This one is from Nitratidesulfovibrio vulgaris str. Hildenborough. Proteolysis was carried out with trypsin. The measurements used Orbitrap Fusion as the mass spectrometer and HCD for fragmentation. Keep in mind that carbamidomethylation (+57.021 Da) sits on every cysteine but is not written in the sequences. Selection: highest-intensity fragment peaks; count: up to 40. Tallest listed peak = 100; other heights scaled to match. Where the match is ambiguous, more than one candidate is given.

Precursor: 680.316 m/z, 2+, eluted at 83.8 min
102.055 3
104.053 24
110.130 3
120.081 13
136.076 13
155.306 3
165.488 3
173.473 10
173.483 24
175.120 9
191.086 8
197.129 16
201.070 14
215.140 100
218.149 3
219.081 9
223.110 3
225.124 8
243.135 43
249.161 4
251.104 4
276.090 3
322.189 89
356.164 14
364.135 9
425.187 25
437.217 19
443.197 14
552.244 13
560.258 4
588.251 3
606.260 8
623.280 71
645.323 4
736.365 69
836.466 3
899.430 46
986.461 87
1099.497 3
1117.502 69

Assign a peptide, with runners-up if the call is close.
EIMSYIADDFR (confidence 99%)

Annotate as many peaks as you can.
102.06 → a1
104.05 → M immonium
120.08 → F immonium
136.08 → Y immonium
175.12 → y1
191.09 → int MS-CO
201.07 → int MS-H2O
215.14 → a2
219.08 → int MS
223.11 → int SY-CO
225.12 → b2-H2O
243.14 → b2
251.10 → int SY
322.19 → y2
356.16 → b3-H2O
437.22 → y3
443.20 → b4-H2O
552.24 → y4
606.26 → b5-H2O
623.28 → y5
736.37 → y6
899.43 → y7
986.46 → y8
1099.50 → y9-H2O
1117.50 → y9

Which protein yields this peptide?
Protein DVU_0531 (DVU_0531, P33393), residues 358 to 368.